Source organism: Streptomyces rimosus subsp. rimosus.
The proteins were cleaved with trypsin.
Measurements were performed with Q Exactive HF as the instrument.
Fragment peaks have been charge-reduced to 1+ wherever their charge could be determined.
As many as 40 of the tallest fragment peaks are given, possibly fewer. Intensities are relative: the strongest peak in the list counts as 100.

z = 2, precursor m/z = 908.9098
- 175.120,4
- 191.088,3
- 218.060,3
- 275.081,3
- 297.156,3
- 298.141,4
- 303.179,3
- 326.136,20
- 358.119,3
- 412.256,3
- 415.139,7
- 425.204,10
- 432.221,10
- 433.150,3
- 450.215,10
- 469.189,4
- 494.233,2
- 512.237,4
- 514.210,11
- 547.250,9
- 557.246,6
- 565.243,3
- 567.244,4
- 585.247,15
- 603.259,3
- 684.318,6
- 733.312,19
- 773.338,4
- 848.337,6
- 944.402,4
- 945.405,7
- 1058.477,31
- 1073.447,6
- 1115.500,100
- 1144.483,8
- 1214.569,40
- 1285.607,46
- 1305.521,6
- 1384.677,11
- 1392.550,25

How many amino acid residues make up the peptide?
Peptide length = 19 residues.

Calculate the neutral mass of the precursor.
Neutral mass = 2 × (m/z − 1.00728) = 1815.805 Da.

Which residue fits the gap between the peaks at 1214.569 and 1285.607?
The difference is 71.038, which corresponds to alanine (A), residue mass 71.037.

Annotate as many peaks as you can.
175.120  y(1) +R
303.179  y(3) +AG
432.221  y(4) +E
547.250  y(5) +D
733.312  y(7) +AD
848.337  y(8) +D
1058.477  y(10) +PL
1115.500  y(11) +G
1214.569  y(12) +V
1285.607  y(13) +A
1384.677  y(14) +V
218.060  b(2) +GC(+57.02)
275.081  b(3) +G
433.150  b(5) +GT
603.259  b(7) +VA
944.402  y(9)-NH3
415.139  b(5)-H2O
514.210  b(6)-H2O
585.247  b(7)-H2O
684.318  b(8)-H2O
512.237  internal-PLDAD

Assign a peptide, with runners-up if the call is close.
1. GC(+57.02)GGTVAVGPLDADDEAGR (prob. 0.99)

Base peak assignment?
The identity of the m/z 1115.500 peak is y(11): the last 11 residues (GPLDADDEAGR), charge 1+.

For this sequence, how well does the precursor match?
Against the calculated m/z of 908.9101, the error is -0.4 ppm.

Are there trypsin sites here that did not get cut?
The peptide contains none.